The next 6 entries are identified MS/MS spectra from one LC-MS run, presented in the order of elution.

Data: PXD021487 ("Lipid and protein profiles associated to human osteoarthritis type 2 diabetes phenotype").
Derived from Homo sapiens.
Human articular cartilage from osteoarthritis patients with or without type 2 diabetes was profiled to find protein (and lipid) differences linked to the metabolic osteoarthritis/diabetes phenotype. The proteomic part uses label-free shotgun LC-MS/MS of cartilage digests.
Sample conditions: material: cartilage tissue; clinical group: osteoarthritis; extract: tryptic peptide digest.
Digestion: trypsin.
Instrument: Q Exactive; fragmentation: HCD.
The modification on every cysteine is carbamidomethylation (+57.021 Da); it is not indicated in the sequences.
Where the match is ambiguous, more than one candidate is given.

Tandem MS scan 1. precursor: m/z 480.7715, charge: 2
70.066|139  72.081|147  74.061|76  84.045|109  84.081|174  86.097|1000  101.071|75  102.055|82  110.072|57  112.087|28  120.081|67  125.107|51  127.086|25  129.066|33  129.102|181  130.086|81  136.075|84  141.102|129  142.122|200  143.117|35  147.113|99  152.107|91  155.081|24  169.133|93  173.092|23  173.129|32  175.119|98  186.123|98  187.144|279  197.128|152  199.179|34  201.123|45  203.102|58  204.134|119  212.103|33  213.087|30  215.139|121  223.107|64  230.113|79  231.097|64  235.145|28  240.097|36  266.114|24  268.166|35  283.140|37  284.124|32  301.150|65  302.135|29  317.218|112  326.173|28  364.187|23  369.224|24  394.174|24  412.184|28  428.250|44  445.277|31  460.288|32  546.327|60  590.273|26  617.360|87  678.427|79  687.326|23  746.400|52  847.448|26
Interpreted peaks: y1 +K (147.11); y2 +G (204.13); y3 +L (317.22); y4 +Q (445.28); y5 +T (546.33); y6 +A (617.36); y7 +E (746.40); y8 +T (847.45); b2 +LT (215.14); y1-H2O (129.10); y1-NH3 (130.09); y2-H2O (186.12); y4-NH3 (428.25); b2-H2O (197.13); b3-H2O (326.17); a2 (187.14); AT-H2O internal (155.08); AT internal (173.09); TE-CO internal (203.10); TQ-H2O internal (212.10); TE-H2O internal (213.09); TQ internal (230.11); TE internal (231.10); ATQ-H2O internal (283.14); TEA-H2O internal (284.12); ATQ internal (301.15); TEA internal (302.14); immonium T (74.06); immonium E-H2O (84.05); immonium K-NH3 (84.08); immonium L/I (86.10); immonium Q (101.07); immonium E (102.06)
Top hit: LTEATQLGK, probability 99%
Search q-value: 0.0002
Order taken from the database: none

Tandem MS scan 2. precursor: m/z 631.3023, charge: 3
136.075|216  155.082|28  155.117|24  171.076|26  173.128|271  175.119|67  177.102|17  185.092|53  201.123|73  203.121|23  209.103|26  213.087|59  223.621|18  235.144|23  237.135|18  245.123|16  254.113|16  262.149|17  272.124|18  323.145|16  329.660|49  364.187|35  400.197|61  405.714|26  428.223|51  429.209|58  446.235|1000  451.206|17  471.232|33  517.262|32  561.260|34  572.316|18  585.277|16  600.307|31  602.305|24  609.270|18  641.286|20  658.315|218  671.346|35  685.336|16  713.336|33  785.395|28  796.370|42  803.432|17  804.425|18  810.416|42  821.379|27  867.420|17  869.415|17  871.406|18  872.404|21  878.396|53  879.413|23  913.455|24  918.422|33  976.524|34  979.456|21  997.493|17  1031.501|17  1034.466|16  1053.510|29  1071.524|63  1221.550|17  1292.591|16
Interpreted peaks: y1 +R (175.12); y2 +S (262.15); y4 +PS (446.24); y4^2 (223.62); y5 +D (561.26); y6 +P (658.32); y6^2 (329.66); y7 +Y (821.38); y8 +G (878.40); y9 +T (979.46); y11 +NQ (1221.55); y12 +A (1292.59); b2 +TV (201.12); b3 +Y (364.19); b5 +VH (600.31); b6 +A (671.35); b7 +N (785.40); b8 +Q (913.46); b10 +TG (1071.52); y2-NH3 (245.12); y4-H2O (428.22); y4-NH3 (429.21); y6-NH3 (641.29); b10-H2O (1053.51); a2 (173.13); a5 (572.32); PS internal (185.09); HA internal (209.10); PD internal (213.09); VH internal (237.14); PSS-H2O internal (254.11); PSS internal (272.12); HAN internal (323.15); YVH internal (400.20); HANQ internal (451.21); YVHA internal (471.23); immonium Y (136.08)
Top hit: TVYVHANQTGYPDPSSR, probability 99%
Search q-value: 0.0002
Order taken from the database: T1-V2, V4-H5, P14-S15

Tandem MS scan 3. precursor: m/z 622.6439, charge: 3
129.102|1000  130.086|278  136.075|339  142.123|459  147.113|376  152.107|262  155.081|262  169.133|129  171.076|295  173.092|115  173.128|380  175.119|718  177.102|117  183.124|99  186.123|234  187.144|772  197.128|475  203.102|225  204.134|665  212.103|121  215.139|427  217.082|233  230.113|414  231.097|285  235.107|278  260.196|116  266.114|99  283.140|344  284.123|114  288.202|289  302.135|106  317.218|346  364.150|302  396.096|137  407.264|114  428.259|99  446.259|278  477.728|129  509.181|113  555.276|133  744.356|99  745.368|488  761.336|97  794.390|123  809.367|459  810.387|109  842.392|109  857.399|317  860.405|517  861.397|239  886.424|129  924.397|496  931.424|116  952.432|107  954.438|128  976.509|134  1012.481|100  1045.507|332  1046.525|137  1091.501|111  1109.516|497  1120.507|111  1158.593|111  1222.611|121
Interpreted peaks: y1 +K (147.11); y2 +G (204.13); y3 +L (317.22); y4 +E (446.26); y7 +SM(+15.99)E (809.37); y8 +D (924.40); y10 +GK (1109.52); y11 +L (1222.61); b2 +LT (215.14); b16^2 (860.41); y1-H2O (129.10); y1-NH3 (130.09); y2-H2O (186.12); y7-CH4SO (745.37); y10-H2O (1091.50); y11-CH4SO (1158.59); b2-H2O (197.13); a2 (187.14); TEA-H2O internal (284.12); TEA internal (302.14)
Top hit: LTEATQLGKDSM(+15.99)EELGK, probability 99%
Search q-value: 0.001
Order taken from the database: L1-T2, E3-Q6, G8-K9, S11-E13

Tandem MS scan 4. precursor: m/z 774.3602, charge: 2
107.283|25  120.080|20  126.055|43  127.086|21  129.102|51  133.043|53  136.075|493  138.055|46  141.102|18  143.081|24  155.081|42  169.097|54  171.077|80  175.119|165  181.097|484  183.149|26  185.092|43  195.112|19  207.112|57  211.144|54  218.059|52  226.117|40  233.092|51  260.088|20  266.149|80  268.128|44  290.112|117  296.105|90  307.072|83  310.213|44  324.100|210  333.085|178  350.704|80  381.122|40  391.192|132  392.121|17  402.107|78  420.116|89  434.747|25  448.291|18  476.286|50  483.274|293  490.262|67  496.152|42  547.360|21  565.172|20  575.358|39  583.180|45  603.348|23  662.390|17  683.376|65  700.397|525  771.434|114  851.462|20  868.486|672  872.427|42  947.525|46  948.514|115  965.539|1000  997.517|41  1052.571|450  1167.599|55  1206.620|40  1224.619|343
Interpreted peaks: y1 +R (175.12); y3 +SE (391.19); y4 +V (490.26); y5 +I (603.35); y6 +P (700.40); y7 +A (771.43); y8 +P (868.49); y8^2 (434.75); y9 +P (965.54); y9^2 (483.27); y10 +S (1052.57); y11 +D (1167.60); y12 +G (1224.62); b2 +YC (324.10); b3 +G (381.12); b4 +D (496.15); b5 +S (583.18); y6-NH3 (683.38); y8-NH3 (851.46); y9-H2O (947.53); y9-NH3 (948.51); y12-H2O (1206.62); b5-H2O (565.17); a2 (296.11); PA-CO internal (141.10); PA internal (169.10); PI-CO internal (183.15); SP internal (185.09); PP internal (195.11); PI internal (211.14); CG internal (218.06); GDS internal (260.09); PPA internal (266.15); PIV internal (310.21); CGD internal (333.09); CGDS internal (420.12); PPAPI internal (476.29); PPAPIV internal (575.36); immonium C(cam) (133.04); immonium Y (136.08)
Top hit: YCGDSPPAPIVSER, probability 99%
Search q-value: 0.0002
Order taken from the database: Y1-C2, S12-E13

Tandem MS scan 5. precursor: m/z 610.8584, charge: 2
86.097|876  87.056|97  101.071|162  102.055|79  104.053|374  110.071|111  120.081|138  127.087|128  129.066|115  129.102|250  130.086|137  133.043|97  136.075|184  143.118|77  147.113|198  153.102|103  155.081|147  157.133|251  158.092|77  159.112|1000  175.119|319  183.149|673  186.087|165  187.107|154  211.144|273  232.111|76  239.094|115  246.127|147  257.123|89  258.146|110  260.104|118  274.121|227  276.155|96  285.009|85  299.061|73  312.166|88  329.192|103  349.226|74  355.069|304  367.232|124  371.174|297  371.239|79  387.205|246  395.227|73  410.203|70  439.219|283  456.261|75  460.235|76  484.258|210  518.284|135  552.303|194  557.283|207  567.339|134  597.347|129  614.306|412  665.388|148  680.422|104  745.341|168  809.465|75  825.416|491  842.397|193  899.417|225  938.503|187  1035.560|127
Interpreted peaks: y1 +R (175.12); y3 +PV (371.24); y6^2 +LGR (349.23); b4 (395.23); y1-NH3 (158.09); y5-NH3 (567.34); y6-NH3 (680.42); y7-NH3 (809.47); a4 (367.23); immonium L/I (86.10); immonium Q (101.07); immonium E (102.06)
Top hit: (-17.03)-QLGLELGRPVR, probability 90%
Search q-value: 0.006
Order taken from the database: Q1-L4, L6-R8, P9-V10
Probably mixed in: SVPLCILYEK (2+), giving y1 (147.11); b2 (187.11); y2 (276.16); y3 (439.22); y4 (552.30); y5 (665.39); y6 (825.42); y7 (938.50); y8 (1035.56)

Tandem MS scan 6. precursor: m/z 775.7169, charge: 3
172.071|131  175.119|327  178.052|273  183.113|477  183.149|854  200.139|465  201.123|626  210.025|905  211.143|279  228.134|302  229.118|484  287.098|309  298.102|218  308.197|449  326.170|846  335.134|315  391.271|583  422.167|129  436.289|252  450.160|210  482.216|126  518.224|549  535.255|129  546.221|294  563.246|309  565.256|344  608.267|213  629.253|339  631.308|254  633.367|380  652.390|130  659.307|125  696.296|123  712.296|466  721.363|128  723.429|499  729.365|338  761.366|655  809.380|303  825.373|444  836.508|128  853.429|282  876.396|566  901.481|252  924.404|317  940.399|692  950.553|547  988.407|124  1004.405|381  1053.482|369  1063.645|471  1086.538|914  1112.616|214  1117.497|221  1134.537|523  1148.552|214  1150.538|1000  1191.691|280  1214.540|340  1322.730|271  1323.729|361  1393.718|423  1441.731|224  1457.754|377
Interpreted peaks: y1 +R (175.12); y3 +CF (482.22); y4 +M(+15.99) (629.25); y7 +DLM(+15.99) (1004.41); y8 +L (1117.50); y9 +P (1214.54); y12^2 +PPI (761.37); b2 +LD (229.12); b5 +GNY (563.25); b8 +LKP (901.48); y4-CH4SO (565.26); y6-CH4SO (825.37); y7-CH4SO (940.40); y8-CH4SO (1053.48); y9-CH4SO (1150.54); y12-CH4SO^2 (729.37); b5-NH3 (546.22); b6-NH3 (659.31); a2 (201.12); a5 (535.26)
Top hit: LDGNYLKPPIPLDLM(+15.99)M(+15.99)CFR, probability 99%
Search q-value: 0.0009
Order taken from the database: L1-D2, G3-Y5, L6-K7, P9-I10, D13-M15, C17-F18